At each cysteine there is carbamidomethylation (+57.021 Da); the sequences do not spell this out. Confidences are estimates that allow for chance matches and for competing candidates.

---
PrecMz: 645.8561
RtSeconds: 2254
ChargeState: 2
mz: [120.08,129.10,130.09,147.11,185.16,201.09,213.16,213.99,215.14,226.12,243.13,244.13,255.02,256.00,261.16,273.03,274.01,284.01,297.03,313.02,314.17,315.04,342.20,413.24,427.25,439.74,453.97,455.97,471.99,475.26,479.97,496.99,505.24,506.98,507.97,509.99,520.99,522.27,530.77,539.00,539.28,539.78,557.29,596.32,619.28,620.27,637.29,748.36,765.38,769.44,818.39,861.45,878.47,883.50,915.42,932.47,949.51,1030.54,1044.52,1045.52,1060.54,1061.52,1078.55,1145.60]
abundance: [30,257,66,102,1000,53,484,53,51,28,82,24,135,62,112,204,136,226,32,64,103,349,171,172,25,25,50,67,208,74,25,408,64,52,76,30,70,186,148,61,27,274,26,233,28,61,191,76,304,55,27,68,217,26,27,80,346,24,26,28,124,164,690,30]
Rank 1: VIEALKDNFNK
Conf.: almost certain, 99%
Theoretical neutral mass: 1289.6980 Da
Precursor error: -0.2 ppm
Cleavages seen: 8 of 10
Taxon: Homo sapiens
Order not fixed by the main ion series: K6-D7, N8-F9
Peaks accounted for: 147.11 y1 | 261.16 y2 | 522.27 y4 | 765.38 y6 | 878.47 y7 | 439.74 y7++ | 949.51 y8 | 475.26 y8++ | 1078.55 y9 | 539.78 y9++ | 596.32 y10++ | 213.16 b2 | 342.20 b3 | 413.24 b4 | 769.44 b7 | 129.10 y1-H2O | 130.09 y1-NH3 | 244.13 y2-NH3 | 505.24 y4-NH3 | 620.27 y5-NH3 | 748.36 y6-NH3 | 861.45 y7-NH3 | 1060.54 y9-H2O | 1061.52 y9-NH3 | 530.77 y9-H2O++ | 185.16 a2 | 201.09 internal EA | 215.14 internal IE-CO | 243.13 internal IE | 314.17 internal IEA | 427.25 internal IEAL | 120.08 immonium F

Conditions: Organism: Homo sapiens. Precursor fragmentation: HCD.